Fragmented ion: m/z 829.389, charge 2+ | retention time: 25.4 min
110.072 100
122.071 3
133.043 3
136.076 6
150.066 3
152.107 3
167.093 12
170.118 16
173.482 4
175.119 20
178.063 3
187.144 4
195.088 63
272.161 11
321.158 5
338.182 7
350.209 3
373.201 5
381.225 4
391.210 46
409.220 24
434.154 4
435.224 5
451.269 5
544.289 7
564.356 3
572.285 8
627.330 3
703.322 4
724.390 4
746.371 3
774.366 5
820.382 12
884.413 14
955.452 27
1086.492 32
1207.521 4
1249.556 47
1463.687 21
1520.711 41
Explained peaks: H immonium at 110.072, C(cam) immonium at 133.043, Y immonium at 136.076, a2 at 167.093, y1 at 175.119, b2 at 195.088, GK(hib) internal at 272.161, y2-NH3 at 321.158, y2 at 338.182, a3 at 381.225, b3-H2O at 391.210, b3 at 409.220, C(cam)C(cam)L internal at 434.154, GK(hib)Y internal at 435.224, y3 at 451.269, a4 at 544.289, y4 at 564.356, b4 at 572.285, b5 at 703.322, y5 at 724.390, a6 at 746.371, b6 at 774.366, precursor-H2O^2 at 820.382, y6 at 884.413, y7 at 955.452, y8 at 1086.492, y9 at 1249.556, y10 at 1463.687, y11 at 1520.711
Shortlist:
1) HGK(hib)YMAC(cam)C(cam)LLYR 0.90
Mods: hydroxyisobutyrylation on K3, carbamidomethylation on C7 and carbamidomethylation on C8
Formula: C72H112N20O19S3
Calculated monoisotopic mass: 1656.7575 Da
Precursor neutral mass: 1656.763 Da

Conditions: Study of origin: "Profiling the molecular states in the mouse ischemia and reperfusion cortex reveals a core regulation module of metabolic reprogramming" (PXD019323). Origin (species): Mus musculus. Peptides were produced with trypsin as the protease. Recorded with HCD fragmentation (instrument: Q Exactive Plus).